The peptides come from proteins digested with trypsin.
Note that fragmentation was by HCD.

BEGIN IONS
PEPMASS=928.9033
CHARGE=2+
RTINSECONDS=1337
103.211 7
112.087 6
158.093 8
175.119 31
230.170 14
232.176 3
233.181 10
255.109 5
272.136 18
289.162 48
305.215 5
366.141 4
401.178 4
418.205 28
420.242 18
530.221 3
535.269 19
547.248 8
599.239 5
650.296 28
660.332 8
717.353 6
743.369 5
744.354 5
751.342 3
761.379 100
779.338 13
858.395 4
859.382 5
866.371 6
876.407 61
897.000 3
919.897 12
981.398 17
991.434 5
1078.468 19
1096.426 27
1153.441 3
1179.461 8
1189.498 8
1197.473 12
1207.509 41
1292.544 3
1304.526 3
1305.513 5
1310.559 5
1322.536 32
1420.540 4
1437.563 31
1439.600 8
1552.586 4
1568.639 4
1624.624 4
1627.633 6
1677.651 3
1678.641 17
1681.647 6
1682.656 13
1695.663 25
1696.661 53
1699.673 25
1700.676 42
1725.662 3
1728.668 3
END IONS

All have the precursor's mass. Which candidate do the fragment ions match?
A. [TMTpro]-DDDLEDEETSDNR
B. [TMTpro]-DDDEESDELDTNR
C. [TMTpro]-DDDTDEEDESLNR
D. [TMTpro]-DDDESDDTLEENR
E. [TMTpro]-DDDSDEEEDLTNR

D
Matched b and y ions per candidate: 10 for A, 12 for B, 13 for C, 23 for D and 12 for E.

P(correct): 99%
Fragment assignments: y1 (175.12), y2 (289.16), y3 (418.21), y4 (547.25), y5 (660.33), y6 (761.38), y7 (876.41), y8 (991.43), y9 (1078.47), y10 (1207.51), y11 (1322.54), y12 (1437.56), b1 (420.24), b2 (535.27), b3 (650.30), b4 (779.34), b5 (866.37), b6 (981.40), b7 (1096.43), b8 (1197.47), b9 (1310.56), b10 (1439.60), b11 (1568.64), y1-NH3 (158.09), y2-NH3 (272.14), y3-NH3 (401.18), y4-NH3 (530.22), y6-H2O (743.37), y6-NH3 (744.35), y7-H2O (858.40), y7-NH3 (859.38), y10-H2O (1189.50), y11-H2O (1304.53), y11-NH3 (1305.51), y12-NH3 (1420.54), b8-H2O (1179.46), b9-H2O (1292.54), a4 (751.34), prec-H2O++ (919.90), R-NH3 immonium (112.09), cleaved tag (305.22)